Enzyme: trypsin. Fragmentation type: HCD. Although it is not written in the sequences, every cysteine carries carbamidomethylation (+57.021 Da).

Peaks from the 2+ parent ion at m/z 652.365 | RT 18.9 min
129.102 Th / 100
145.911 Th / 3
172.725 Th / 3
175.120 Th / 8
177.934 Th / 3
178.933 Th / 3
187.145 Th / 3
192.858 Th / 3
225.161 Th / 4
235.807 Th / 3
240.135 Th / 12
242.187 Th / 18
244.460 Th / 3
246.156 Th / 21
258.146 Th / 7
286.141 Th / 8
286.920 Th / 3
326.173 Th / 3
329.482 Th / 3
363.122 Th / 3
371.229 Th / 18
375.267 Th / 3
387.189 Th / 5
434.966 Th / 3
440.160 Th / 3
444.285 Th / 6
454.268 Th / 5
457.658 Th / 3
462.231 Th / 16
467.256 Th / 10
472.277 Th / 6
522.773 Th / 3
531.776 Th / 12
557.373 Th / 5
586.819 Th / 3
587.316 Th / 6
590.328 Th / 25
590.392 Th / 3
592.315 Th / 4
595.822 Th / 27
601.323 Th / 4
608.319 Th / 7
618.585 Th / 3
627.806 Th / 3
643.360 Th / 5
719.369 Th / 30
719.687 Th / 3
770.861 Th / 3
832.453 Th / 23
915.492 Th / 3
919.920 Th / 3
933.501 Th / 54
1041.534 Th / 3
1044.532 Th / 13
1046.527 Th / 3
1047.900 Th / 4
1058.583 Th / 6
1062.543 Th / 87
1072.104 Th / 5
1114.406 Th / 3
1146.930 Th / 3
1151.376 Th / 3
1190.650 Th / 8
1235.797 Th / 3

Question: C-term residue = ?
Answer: R = arginine.

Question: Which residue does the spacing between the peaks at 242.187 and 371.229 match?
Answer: Taking the difference yields 129.042, in agreement with glutamate (E), residue mass 129.043.

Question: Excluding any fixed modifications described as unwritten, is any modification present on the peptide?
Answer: No reportable modification.

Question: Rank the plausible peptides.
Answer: IKETLEKSEAR
Assignment confidence: 0.99
Could also be: n/a

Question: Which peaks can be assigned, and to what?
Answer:
1062.543: y9
933.501: y8
719.369: y6
595.822: y10^2+
590.328: y5
832.453: y7
246.156: y2
242.187: b2
371.229: b3
462.231: y4
1044.532: y9-H2O
240.135: KE-H2O internal
531.776: y9^2+
467.256: y8^2+
1190.650: y10
175.120: y1
258.146: KE internal
472.277: b4
1058.583: b9
587.316: y10-NH3^2+
444.285: a4
643.360: prec-H2O^2+
454.268: b4-H2O
225.161: b2-NH3
915.492: y8-H2O
586.819: y10-H2O^2+
522.773: y9-H2O^2+

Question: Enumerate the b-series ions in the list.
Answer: b2, b3, b4 and b9.

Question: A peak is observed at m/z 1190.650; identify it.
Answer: The annotation at m/z 1190.650 is y10, which stands for the last 10 residues (KETLEKSEAR), charge 1+.

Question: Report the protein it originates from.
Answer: Myosin-6 (MYH6, P13533), residues 861 to 871.

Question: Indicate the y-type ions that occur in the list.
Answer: y1, y2, y4, y5, y6, y7, y8, y9 and y10.